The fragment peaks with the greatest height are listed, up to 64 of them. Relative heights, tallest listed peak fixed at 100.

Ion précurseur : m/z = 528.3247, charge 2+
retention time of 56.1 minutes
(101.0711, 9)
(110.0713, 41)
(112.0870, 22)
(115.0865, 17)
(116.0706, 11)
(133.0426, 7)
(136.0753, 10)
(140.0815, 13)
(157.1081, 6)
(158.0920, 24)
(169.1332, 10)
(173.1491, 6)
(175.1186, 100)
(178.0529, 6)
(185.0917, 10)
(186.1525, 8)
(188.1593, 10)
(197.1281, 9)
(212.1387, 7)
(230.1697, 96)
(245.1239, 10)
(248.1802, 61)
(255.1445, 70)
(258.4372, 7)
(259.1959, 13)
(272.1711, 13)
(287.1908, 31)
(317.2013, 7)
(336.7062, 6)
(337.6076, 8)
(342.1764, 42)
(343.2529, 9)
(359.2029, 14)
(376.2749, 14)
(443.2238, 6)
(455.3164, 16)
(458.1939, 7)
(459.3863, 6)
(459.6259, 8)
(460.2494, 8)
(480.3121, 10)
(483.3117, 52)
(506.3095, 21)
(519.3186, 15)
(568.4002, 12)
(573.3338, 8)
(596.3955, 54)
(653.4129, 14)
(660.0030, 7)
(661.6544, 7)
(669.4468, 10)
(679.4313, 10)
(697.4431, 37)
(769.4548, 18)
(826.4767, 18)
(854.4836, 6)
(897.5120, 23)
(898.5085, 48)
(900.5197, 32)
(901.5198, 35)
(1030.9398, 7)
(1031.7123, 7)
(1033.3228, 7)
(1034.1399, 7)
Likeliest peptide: [+229.1629]-GPVLTPSR (high, 99%)
Chemical formula: C44[13C]4H83N12[15N]O13 | Intensity explained: 49% | Bond coverage: 6 of 7 | Source protein: Protein FAM110A (Fam110a, Q8R184) | Residues: 83-90 | Taxon: Mus musculus | Stretches of unproven order: P6-S7
Fragment ions: [(175.1186, "y1"), (359.2029, "y3"), (460.2494, "y4"), (573.3338, "y5"), (336.7062, "y6 2+"), (769.4548, "y7"), (287.1908, "b1"), (483.3117, "b3"), (596.3955, "b4"), (697.4431, "b5"), (157.1081, "y1-H2O"), (158.0920, "y1-NH3"), (245.1239, "y2-NH3"), (342.1764, "y3-NH3"), (443.2238, "y4-NH3"), (679.4313, "b5-H2O"), (259.1959, "a1"), (455.3164, "a3"), (568.4002, "a4"), (669.4468, "a5"), (519.3186, "parent-H2O 2+"), (112.0870, "imm. R-NH3"), (230.1697, "intact tag")]

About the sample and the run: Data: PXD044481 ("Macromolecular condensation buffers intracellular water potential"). The sample was taken from Mus musculus. Sample details: material: primary lung fibroblasts; tmt channels: control, hypoosmotic, hyperosmotic, low temperature, high temperature (duplicates) mixed in one run. The protease used was trypsin. Mass spectrometer: Q Exactive. Fragmentation method: HCD.